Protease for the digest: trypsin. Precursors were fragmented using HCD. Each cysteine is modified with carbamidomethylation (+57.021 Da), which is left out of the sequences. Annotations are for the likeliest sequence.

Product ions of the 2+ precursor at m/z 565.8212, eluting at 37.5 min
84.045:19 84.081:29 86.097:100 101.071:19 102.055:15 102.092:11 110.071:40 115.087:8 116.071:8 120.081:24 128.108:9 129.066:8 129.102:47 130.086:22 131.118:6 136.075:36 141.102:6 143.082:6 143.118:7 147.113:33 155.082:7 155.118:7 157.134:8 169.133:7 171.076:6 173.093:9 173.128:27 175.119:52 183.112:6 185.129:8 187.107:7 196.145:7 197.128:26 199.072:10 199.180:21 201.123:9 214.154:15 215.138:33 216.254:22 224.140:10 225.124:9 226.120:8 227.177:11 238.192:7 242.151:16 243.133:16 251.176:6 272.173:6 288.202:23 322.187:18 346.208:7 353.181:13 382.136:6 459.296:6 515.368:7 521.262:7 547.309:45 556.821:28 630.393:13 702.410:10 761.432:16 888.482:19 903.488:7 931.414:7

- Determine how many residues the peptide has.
  9 residues.

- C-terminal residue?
  K = lysine.

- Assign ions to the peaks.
  m/z 147.113: y1
m/z 515.368: y4
m/z 630.393: y5
m/z 761.432: y6
m/z 242.151: b2
m/z 129.102: y1-H2O
m/z 130.086: y1-NH3
m/z 224.140: b2-H2O
m/z 225.124: b2-NH3
m/z 353.181: b3-NH3
m/z 101.071: a1
m/z 214.154: a2
m/z 556.821: prec-H2O^2
m/z 84.045: imm. Q-NH3
m/z 84.081: imm. K-NH3
m/z 86.097: imm. L/I

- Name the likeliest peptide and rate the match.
  QLQMDVIRK [almost certain]
Probable co-eluting peptide: IEGEGSVLQAK, charge 2, m/z 565.81; its peaks: b2 243.133, y3 346.208, y4 459.296, y7 702.410, y9 888.482